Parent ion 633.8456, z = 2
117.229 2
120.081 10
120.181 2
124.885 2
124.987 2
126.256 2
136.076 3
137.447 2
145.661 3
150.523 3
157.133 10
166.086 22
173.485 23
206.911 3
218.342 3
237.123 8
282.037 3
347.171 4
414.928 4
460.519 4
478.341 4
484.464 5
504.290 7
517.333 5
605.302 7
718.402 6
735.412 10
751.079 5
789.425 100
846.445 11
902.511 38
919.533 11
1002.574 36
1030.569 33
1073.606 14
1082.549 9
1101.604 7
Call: ALYRIGDLQAF - confident, 99%
Elemental formula: C59H91N15O16
Calculated monoisotopic mass: 1265.6768 Da
Explained intensity: 69%
Backbone bonds with an ion: 5 of 10
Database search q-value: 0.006
Protein: Amino acid transporter heavy chain SLC3A2 (SLC3A2, P08195)
Residues: 223-233
Observed mass: 1265.677 Da
Fragment assignments:
117.229 2 ?
120.081 10 immonium F
120.181 2 ?
124.885 2 ?
124.987 2 ?
126.256 2 ?
136.076 3 immonium Y
137.447 2 ?
145.661 3 ?
150.523 3 ?
157.133 10 a2+
166.086 22 y1+
173.485 23 ?
206.911 3 ?
218.342 3 ?
237.123 8 y2+
282.037 3 ?
347.171 4 y3-H2O+
414.928 4 ?
460.519 4 ?
478.341 4 ?
484.464 5 ?
504.290 7 b4+
517.333 5 ?
605.302 7 ?
718.402 6 ?
735.412 10 ?
751.079 5 ?
789.425 100 b7+
846.445 11 ?
902.511 38 b8+
919.533 11 ?
1002.574 36 a9+
1030.569 33 b9+
1073.606 14 a10+
1082.549 9 ?
1101.604 7 b10+

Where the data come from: The biological source of the sample is Homo sapiens. Conditions of this sample: run type: fraction series; strain: SK-N-MC expressing HLA-A*02:01; material: cells; health: Ewing sarcoma; treatment: untreated; extract: HLA class I peptides (bb7.2 immunoprecipitation); fraction: 9. Prep note: protease digestion skipped. Note that the instrument was Orbitrap Fusion.